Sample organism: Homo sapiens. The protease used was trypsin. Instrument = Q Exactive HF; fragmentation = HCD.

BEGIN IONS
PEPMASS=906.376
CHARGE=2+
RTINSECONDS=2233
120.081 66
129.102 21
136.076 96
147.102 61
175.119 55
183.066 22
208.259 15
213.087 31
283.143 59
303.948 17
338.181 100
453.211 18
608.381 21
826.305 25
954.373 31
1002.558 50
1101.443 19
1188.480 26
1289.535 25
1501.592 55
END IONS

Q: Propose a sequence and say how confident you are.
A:
1) FYPDTSFQEDEDYR - high

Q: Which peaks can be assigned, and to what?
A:
175.119 y(1)
338.181 y(2)
453.211 y(3)
826.305 y(6)
954.373 y(7)
1101.443 y(8)
1188.480 y(9)
1289.535 y(10)
1501.592 y(12)
283.143 a(2)
213.087 PD internal
120.081 Imm-F
136.076 Imm-Y

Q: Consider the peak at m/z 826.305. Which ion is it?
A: The ion observed at m/z 826.305 is y(6). It represents the last 6 residues (EDEDYR), charge 1+.

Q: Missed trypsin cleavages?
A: None.

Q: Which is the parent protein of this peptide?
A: Regulation of nuclear pre-mRNA domain-containing protein 2 (RPRD2, Q5VT52), residues 821 to 834.